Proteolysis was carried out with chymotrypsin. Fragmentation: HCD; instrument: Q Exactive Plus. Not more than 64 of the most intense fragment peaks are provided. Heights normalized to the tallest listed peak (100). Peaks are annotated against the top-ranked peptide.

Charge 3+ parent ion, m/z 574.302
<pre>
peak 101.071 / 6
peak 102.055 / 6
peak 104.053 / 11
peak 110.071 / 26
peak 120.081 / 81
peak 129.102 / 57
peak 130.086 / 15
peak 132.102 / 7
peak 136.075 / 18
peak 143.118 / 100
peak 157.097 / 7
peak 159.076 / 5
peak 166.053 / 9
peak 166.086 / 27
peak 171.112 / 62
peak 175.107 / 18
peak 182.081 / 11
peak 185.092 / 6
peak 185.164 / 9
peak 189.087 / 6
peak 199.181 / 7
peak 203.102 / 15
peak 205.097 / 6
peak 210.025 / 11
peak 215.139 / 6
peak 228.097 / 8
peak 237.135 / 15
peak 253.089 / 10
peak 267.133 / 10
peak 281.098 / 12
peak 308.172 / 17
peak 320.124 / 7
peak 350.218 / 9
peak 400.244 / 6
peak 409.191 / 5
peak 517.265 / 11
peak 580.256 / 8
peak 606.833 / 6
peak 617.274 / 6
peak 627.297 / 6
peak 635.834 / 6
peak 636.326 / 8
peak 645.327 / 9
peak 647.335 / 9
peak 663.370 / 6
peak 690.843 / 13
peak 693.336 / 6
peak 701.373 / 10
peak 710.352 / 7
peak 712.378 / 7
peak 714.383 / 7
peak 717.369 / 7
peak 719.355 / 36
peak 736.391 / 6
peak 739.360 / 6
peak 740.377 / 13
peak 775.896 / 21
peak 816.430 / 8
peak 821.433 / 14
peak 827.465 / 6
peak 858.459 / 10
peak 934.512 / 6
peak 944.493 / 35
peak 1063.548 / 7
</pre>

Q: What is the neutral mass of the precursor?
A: Taking the proton mass 1.00728 off the m/z and then multiplying by 3 gives 1719.884 Da.

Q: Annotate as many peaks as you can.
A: y2 = 281.098; y3 = 409.191; y3 2+ = 205.097; y5 = 580.256; y6 = 693.336; y7 = 821.433; y8 = 934.512; y9 = 1063.548; y11 2+ = 647.335; y12 2+ = 690.843; y13 2+ = 719.355; y14 2+ = 775.896; b2 = 171.112; y13-H2O 2+ = 710.352; y15-H2O 2+ = 816.430; a2 = 143.118; E immonium = 102.055; M immonium = 104.053

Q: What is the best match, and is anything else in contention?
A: {"AVIGSTEELKIGNKMM": "99%"}

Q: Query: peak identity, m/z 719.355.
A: Assignment for m/z 719.355: y13 2+, i.e. the last 13 residues (GSTEELKIGNKMM), charge 2+.